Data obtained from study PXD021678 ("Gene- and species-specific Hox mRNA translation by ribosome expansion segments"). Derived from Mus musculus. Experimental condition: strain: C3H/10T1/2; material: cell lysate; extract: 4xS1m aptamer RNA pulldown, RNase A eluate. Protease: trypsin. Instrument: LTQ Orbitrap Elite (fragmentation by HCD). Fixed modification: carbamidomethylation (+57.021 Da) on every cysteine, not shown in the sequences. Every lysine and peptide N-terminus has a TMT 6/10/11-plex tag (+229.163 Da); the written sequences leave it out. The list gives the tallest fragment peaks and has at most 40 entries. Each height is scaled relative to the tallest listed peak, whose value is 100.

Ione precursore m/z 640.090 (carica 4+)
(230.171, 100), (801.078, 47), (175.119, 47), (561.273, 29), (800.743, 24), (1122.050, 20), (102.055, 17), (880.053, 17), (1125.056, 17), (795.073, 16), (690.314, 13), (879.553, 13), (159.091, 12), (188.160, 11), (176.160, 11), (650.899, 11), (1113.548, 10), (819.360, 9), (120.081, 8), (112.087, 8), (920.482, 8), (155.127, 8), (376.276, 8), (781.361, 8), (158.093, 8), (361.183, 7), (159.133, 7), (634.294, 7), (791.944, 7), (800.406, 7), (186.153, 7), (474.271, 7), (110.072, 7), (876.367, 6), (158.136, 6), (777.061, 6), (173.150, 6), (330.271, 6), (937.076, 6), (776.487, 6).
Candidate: SEDEEGWKKFCLGER (prob. 99%)
Modified residues: only the fixed ones
Formula: C104[13C]12H180N25[15N]3O34S
Monoisotopic mass: 2556.3251 Da
Bond coverage: 9 of 14
Protein match: Gem-associated protein 2 (Gemin2, Q9CQQ4)
Protein positions: 127-141
Organism: Mus musculus
Peak annotations:
m/z 102.055: immonium E
m/z 112.087: immonium R-NH3
m/z 120.081: immonium F
m/z 158.093: y1-NH3
m/z 159.091: immonium W
m/z 175.119: y1
m/z 230.171: intact tag
m/z 361.183: y3
m/z 474.271: y4
m/z 561.273: b3
m/z 634.294: y5
m/z 690.314: b4
m/z 781.361: y6
m/z 795.073: b14^3+
m/z 819.360: b5
m/z 876.367: b6